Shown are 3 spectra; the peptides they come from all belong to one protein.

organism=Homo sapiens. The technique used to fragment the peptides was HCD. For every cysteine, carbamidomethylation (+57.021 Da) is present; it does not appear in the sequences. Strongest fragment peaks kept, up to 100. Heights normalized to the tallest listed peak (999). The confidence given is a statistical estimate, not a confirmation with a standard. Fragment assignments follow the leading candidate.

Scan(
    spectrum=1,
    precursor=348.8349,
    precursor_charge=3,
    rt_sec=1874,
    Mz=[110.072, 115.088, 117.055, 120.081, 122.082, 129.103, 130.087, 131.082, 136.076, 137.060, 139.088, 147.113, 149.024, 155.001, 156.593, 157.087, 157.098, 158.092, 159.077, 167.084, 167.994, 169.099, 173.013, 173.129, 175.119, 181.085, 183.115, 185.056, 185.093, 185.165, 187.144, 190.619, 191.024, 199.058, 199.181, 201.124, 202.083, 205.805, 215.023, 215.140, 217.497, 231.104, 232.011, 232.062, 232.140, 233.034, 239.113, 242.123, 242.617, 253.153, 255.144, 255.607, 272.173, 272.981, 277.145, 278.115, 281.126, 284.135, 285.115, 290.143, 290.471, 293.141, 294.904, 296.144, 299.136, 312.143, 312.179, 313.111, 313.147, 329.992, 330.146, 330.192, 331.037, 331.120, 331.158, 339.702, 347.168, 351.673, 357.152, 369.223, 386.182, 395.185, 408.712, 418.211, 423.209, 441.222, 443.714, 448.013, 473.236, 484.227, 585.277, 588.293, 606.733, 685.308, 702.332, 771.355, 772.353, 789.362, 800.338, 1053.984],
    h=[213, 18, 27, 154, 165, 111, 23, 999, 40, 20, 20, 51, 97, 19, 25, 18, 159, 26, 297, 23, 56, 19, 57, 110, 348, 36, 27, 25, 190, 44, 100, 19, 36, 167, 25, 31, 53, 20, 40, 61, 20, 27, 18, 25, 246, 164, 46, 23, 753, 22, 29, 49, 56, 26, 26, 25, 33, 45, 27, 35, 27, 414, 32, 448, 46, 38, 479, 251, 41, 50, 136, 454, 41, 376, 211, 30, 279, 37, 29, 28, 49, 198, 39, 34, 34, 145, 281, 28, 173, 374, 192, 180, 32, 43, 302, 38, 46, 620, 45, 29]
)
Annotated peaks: 175.119 -> y1 +R | 312.179 -> y2 +H | 156.593 -> y2++ | 441.222 -> y3 +E | 588.293 -> y4 +F | 702.332 -> y5 +N | 351.673 -> y5++ | 789.362 -> y6 +S | 395.185 -> y6++ | 443.714 -> y7++ +P | 296.144 -> y7+++ | 159.077 -> b2 +SA | 158.092 -> y1-NH3 | 423.209 -> y3-H2O | 685.308 -> y5-NH3 | 771.355 -> y6-H2O | 386.182 -> y6-H2O++ | 131.082 -> a2 | 281.126 -> int PSN-H2O | 299.136 -> int PSN | 110.072 -> imm(H) | 120.081 -> imm(F)
Interpretation: SAPSNFEHR
Certainty: 0.99

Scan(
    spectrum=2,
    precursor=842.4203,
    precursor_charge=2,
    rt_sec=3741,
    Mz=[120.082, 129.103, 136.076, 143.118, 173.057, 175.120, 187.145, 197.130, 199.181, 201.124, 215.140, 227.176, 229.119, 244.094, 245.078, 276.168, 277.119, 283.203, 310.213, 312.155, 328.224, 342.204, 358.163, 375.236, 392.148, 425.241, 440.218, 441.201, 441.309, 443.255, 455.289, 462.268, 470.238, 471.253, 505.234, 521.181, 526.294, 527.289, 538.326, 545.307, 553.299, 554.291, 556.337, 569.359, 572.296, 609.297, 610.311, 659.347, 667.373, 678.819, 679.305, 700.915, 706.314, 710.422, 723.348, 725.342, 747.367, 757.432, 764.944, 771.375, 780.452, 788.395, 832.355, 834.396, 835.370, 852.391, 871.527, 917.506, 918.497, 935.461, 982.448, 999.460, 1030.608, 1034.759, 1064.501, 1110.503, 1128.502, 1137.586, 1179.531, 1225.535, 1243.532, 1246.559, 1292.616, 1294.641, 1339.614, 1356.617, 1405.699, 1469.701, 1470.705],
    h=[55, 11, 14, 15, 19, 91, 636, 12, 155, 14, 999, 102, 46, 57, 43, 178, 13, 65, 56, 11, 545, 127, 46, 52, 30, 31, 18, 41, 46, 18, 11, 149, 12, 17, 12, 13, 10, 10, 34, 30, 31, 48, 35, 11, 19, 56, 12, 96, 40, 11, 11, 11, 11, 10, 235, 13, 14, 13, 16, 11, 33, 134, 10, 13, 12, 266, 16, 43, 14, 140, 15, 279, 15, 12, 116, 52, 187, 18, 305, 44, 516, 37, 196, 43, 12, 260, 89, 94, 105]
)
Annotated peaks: 175.120 -> y1 +R | 276.168 -> y2 +T | 375.236 -> y3 +V | 462.268 -> y4 +S | 723.348 -> y6 +NM(+15.99) | 852.391 -> y7 +E | 999.460 -> y8 +F | 1128.502 -> y9 +E | 1243.532 -> y10 +D | 1356.617 -> y11 +L | 1469.701 -> y12 +L | 215.140 -> b2 +TL | 328.224 -> b3 +L | 441.309 -> b4 +L | 556.337 -> b5 +D | 545.307 -> y5-CH4SO | 659.347 -> y6-CH4SO | 788.395 -> y7-CH4SO | 835.370 -> y7-NH3 | 935.461 -> y8-CH4SO | 1064.501 -> y9-CH4SO | 1179.531 -> y10-CH4SO | 1292.616 -> y11-CH4SO | 1405.699 -> y12-CH4SO | 197.130 -> b2-H2O | 310.213 -> b3-H2O | 538.326 -> b5-H2O | 667.373 -> b6-H2O | 187.145 -> a2 | 199.181 -> int LL-CO | 201.124 -> int VT | 227.176 -> int LL | 229.119 -> int LD | 244.094 -> int EN | 245.078 -> int DE | 277.119 -> int EF | 342.204 -> int LLD | 358.163 -> int LDE | 392.148 -> int DEF | 455.289 -> int LLLD | 505.234 -> int LDEF | 120.082 -> imm(F) | 1470.705 -> y12 isotope
Interpretation: TLLLDEFENM(+15.99)SVTR
Certainty: 0.99

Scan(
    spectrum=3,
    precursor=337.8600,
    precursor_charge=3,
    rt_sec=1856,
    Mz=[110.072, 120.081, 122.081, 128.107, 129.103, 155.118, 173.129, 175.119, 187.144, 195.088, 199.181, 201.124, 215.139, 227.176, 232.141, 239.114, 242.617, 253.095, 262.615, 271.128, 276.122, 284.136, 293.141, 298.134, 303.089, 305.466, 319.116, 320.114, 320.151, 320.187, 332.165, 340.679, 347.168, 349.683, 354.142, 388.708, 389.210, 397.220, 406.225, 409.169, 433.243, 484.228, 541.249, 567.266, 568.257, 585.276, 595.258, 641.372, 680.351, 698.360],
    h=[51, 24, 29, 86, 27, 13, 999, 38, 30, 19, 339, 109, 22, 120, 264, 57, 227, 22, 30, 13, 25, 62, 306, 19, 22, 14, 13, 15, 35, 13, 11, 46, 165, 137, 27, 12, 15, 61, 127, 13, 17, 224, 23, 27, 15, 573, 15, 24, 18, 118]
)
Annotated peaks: 175.119 -> y1 +R | 232.141 -> y2 +G | 347.168 -> y3 +D | 484.228 -> y4 +H | 242.617 -> y4++ | 585.276 -> y5 +T | 293.141 -> y5++ | 698.360 -> y6 +L | 349.683 -> y6++ | 406.225 -> y7++ +L | 201.124 -> b2 +SI | 567.266 -> y5-H2O | 284.136 -> y5-H2O++ | 680.351 -> y6-H2O | 340.679 -> y6-H2O++ | 397.220 -> y7-H2O++ | 173.129 -> a2 | 187.144 -> int LT-CO | 199.181 -> int IL-CO | 215.139 -> int LT | 227.176 -> int IL | 239.114 -> int TH | 253.095 -> int HD | 354.142 -> int THD | 110.072 -> imm(H)
Interpretation: SILLTHDGR
Certainty: 0.99

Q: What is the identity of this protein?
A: Serine/threonine-protein kinase PAK 4 (PAK4, O96013).

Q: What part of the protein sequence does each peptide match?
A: SAPSNFEHR (12-20), TLLLDEFENMSVTR (83-96), SILLTHDGR (445-453).

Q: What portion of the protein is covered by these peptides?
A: Coverage by residue: 32 of 591 (5%).